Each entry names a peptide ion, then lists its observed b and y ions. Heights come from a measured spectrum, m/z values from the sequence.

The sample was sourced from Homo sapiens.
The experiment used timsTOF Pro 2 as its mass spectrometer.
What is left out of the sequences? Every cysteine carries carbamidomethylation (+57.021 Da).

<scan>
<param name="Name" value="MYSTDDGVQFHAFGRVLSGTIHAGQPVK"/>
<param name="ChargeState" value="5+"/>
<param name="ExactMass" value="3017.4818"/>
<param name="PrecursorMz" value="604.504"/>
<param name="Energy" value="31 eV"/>
<mz>246.181 295.111 343.234 368.709 425.251 528.314 599.351 604.343 736.410 760.439 869.492 938.021 997.393 1011.555 1075.584 1094.595 1268.656</mz>
<rel>80 77 59 100 85 42 47 55 12 7 43 47 60 44 49 24 31</rel>
<ion>"y2" "b2" "y3" "y7^2" "y8^2" "y5" "y6" "y12^2" "y7" "y15^2" "y17^2" "y18^2" "b9" "y19^2" "y20^2" "y11" "y24^2"</ion>
</scan>

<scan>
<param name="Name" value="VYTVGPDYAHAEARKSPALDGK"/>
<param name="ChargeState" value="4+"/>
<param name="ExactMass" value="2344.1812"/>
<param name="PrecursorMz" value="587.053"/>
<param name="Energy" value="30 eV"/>
<mz>204.134 263.139 364.187 521.804 587.780 600.335 621.844 690.373 725.892 765.870 895.420 913.463 941.974 1242.680</mz>
<rel>90 100 83 78 96 52 53 98 64 58 43 55 67 32</rel>
<ion>"y2" "b2" "b3" "y10^2" "b11^2" "y6" "y12^2" "y13^2" "y14^2" "b14^2" "b8" "y17^2" "y18^2" "y12"</ion>
</scan>

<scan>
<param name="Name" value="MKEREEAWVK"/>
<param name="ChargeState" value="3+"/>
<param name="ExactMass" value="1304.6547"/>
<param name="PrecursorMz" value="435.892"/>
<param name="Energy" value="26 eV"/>
<mz>246.181 402.189 432.261 503.298 523.767 530.748 587.814 632.340 674.329 761.383 803.372 874.409 1046.526 1060.488</mz>
<rel>18 16 23 20 58 24 100 8 10 25 6 29 12 15</rel>
<ion>"y2" "b6^2" "y3" "y4" "y8^2" "b8^2" "y9^2" "y5" "b5" "y6" "b6" "b7" "y8" "b8"</ion>
</scan>

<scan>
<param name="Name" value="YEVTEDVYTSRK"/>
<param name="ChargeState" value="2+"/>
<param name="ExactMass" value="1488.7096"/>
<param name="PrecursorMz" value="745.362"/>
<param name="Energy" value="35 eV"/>
<mz>293.113 303.214 390.246 392.182 491.294 493.229 622.272 654.357 737.299 753.425 836.367 868.452 997.495 1098.543 1197.611 1326.654</mz>
<rel>56 46 88 38 88 100 58 40 54 52 67 71 7 48 46 26</rel>
<ion>"b2" "y2" "y3" "b3" "y4" "b4" "b5" "y5" "b6" "y6" "b7" "y7" "y8" "y9" "y10" "y11"</ion>
</scan>

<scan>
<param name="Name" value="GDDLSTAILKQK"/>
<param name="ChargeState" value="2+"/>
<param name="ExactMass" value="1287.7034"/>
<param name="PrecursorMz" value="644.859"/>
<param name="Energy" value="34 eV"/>
<mz>275.171 288.083 401.167 403.266 488.199 516.350 589.246 629.434 660.284 700.472 773.368 801.519 886.452 888.551 1001.635 1014.547 1116.662 1142.605</mz>
<rel>15 39 16 17 11 21 10 24 18 10 10 16 6 100 16 13 7 7</rel>
<ion>"y2" "b3" "b4" "y3" "b5" "y4" "b6" "y5" "b7" "y6" "b8" "y7" "b9" "y8" "y9" "b10" "y10" "b11"</ion>
</scan>

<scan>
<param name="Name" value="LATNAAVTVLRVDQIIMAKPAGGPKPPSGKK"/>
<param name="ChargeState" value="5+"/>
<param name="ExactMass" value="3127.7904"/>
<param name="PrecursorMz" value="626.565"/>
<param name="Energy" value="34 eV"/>
<mz>275.208 307.187 400.219 471.256 512.301 516.314 560.827 605.369 613.367 624.875 641.362 660.393 662.883 725.914 726.912 742.409 782.456 783.454 838.515 905.516 952.557 954.562 960.540 1023.595 1120.647 1209.731 1244.725 1248.742 1319.779 1565.901</mz>
<rel>8 67 56 74 17 63 100 54 92 65 68 37 29 43 14 25 67 59 58 77 39 20 81 46 90 61 36 44 35 23</rel>
<ion>"y2" "y6^2" "b4" "b5" "y11^2" "y5" "y12^2" "b12^2" "y6" "y13^2" "b7" "y14^2" "b13^2" "y15^2" "b14^2" "b8" "y16^2" "b15^2" "y8" "b17^2" "y10" "b10" "y19^2" "y11" "y12" "b12" "y24^2" "y13" "y14" "b15"</ion>
</scan>

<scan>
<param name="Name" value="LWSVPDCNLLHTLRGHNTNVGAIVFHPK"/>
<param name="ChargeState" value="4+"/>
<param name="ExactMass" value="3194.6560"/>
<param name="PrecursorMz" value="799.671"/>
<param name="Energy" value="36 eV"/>
<mz>244.166 387.203 486.271 823.947 868.504 931.013 967.572 999.543 1007.507 1056.085 1164.587 1285.158 1296.706</mz>
<rel>89 100 38 50 46 42 24 43 71 48 53 11 19</rel>
<ion>"y2" "b3" "b4" "y15^2" "y8" "y17^2" "y9" "y18^2" "b17^2" "y19^2" "b20^2" "b23^2" "y12"</ion>
</scan>

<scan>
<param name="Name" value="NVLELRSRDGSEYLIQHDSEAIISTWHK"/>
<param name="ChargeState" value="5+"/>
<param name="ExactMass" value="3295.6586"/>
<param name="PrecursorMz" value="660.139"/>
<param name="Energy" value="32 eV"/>
<mz>386.211 442.753 470.251 542.299 570.810 571.299 586.309 643.822 658.331 760.379 771.415 812.462 816.921 832.923 873.463 937.492 955.536 968.564 1006.021 1063.535 1140.612 1171.572</mz>
<rel>77 66 70 71 40 100 37 63 46 95 41 58 55 59 69 67 61 21 58 72 33 60</rel>
<ion>"y6^2" "y7^2" "y3" "b9^2" "b10^2" "y4" "y10^2" "y11^2" "y5" "b13^2" "y6" "b7" "b14^2" "y14^2" "b15^2" "b16^2" "y8" "b8" "b17^2" "b18^2" "b10" "b20^2"</ion>
</scan>

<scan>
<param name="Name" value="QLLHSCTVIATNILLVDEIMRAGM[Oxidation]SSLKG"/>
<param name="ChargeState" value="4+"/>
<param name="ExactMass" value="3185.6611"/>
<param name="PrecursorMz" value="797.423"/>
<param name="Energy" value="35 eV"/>
<mz>355.234 420.705 470.239 526.781 562.300 669.845 705.839 726.387 739.356 755.374 766.376 811.916 840.403 868.458 922.477 939.472 982.021 1032.545 1052.556 1053.518 1068.064 1123.593 1124.606 1224.641 1338.683</mz>
<rel>34 44 65 35 44 42 66 51 25 100 22 47 53 38 38 36 38 44 31 26 35 4 29 22 19</rel>
<ion>"b3" "b7^2" "b8^2" "b9^2" "b10^2" "b12^2" "y13^2" "b13^2" "b6" "y14^2" "y8" "y15^2" "b7" "y16^2" "y9" "b8" "y18^2" "y19^2" "b9" "y10" "y20^2" "b10" "y21^2" "b11" "b12"</ion>
</scan>

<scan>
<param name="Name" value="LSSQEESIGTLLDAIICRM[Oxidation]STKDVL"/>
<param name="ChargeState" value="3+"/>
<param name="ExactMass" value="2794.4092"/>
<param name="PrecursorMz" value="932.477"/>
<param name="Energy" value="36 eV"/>
<mz>416.214 545.257 619.815 674.299 761.331 809.407 874.415 931.437 932.997 961.508 1032.484 1061.566 1126.087 1190.609 1238.623 1258.652 1332.665 1557.801</mz>
<rel>29 34 43 60 39 64 44 30 37 100 42 41 41 50 5 32 33 14</rel>
<ion>"b4" "b5" "y10^2" "b6" "b7" "y7" "b8" "b9" "y16^2" "y17^2" "b10" "y19^2" "y20^2" "y21^2" "y10" "b12" "b24^2" "b15"</ion>
</scan>

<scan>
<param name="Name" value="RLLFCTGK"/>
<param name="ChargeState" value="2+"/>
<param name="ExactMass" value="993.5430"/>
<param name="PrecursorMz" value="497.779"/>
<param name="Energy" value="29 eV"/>
<mz>204.134 305.182 383.277 465.213 530.345 612.281 690.376 725.365 791.423 838.449 848.445</mz>
<rel>32 31 34 10 100 22 32 28 20 14 52</rel>
<ion>"y2" "y3" "b3" "y4" "b4" "y5" "b5" "y6" "b6" "y7" "b7"</ion>
</scan>